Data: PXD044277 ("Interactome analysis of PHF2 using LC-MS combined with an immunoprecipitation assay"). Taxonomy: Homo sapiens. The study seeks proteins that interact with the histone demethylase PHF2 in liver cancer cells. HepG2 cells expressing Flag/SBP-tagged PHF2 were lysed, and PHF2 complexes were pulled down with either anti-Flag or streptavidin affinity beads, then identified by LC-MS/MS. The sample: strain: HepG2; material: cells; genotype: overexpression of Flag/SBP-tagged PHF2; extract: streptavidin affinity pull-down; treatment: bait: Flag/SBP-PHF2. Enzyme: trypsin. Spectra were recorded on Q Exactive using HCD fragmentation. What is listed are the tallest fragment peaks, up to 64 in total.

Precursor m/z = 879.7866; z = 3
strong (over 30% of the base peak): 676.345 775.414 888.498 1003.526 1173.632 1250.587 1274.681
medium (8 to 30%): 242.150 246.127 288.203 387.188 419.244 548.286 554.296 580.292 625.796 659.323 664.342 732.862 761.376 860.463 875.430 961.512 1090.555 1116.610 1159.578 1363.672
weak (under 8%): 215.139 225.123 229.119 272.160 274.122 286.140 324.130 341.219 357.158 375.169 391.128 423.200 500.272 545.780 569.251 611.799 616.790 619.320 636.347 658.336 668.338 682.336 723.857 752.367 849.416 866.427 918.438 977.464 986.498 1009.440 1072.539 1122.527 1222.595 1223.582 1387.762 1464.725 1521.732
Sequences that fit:
- LQVEH[Carbamidomethyl]PVTEC[Carbamidomethyl]ITGLDLVQEMIR - low
- LQVE[Carbamidomethyl]HPVTEC[Carbamidomethyl]ITGLDLVQEMIR - very low
Annotated peaks, assuming the first: internal IT (215.139), b_2-NH3 (225.123), internal VE (229.119), b_2 (242.150), internal C[Carbamidomethyl]I-CO (246.127), internal ITG (272.160), internal C[Carbamidomethyl]I (274.122), internal GLD (286.140), y_2 (288.203), internal EH[Carbamidomethyl] (324.130), b_3 (341.219), internal C[Carbamidomethyl]IT-H2O (357.158), internal C[Carbamidomethyl]IT (375.169), internal TGLD (387.188), internal TEC[Carbamidomethyl] (391.128), y_3 (419.244), internal VEH[Carbamidomethyl] (423.200), b_9 2+ (545.780), y_4 (548.286), b_10-H2O 2+ (616.790), b_10 2+ (625.796), a_5 (636.347), y_5-H2O (658.336), y_5-NH3 (659.323), b_5 (664.342), y_5 (676.345), b_11 2+ (682.336), b_12-H2O 2+ (723.857), b_12 2+ (732.862), b_13-H2O 2+ (752.367), b_13 2+ (761.376), y_6 (775.414), b_7 (860.463), b_15-H2O 2+ (866.427), b_15 2+ (875.430), y_7 (888.498), b_8 (961.512), y_8-NH3 (986.498), y_8 (1003.526), b_9-H2O (1072.539), b_9 (1090.555), y_9 (1116.610), y_10 (1173.632), a_10 (1222.595), b_10 (1250.587), y_11 (1274.681), b_11 (1363.672), y_12 (1387.762), b_12 (1464.725), b_13 (1521.732)